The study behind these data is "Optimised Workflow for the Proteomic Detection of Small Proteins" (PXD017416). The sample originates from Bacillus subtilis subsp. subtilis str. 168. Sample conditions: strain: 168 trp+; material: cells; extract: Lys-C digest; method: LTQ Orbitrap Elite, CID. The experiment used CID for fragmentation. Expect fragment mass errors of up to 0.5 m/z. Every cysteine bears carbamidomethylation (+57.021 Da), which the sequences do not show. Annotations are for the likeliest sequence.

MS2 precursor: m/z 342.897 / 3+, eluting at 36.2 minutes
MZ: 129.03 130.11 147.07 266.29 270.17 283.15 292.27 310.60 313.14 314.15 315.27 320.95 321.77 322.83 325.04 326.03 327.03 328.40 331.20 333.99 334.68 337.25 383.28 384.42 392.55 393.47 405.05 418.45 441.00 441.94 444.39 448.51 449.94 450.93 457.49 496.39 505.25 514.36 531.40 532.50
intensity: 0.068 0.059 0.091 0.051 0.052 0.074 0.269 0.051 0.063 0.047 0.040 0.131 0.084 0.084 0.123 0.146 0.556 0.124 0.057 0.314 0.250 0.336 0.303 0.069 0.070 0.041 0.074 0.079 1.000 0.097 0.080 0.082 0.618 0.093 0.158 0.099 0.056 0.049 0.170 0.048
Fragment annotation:
mz,ion
441.00,b7^2
337.25,p-H2O^3
383.28,b3 or b6^2
531.40,y4
496.39,b4
147.07,y1
322.83,y5^2
418.45,y3
270.17,b2
266.29,y4^2
532.50,y4 13C
Peptide matches: {"RILLLRDK": "99%"}
Mods: none | Calculated mass: 1025.6709 Da | Intensity explained: 37% | Bond coverage: 5 of 7 | Organism: Bacillus subtilis | Neutral mass: 1025.669 Da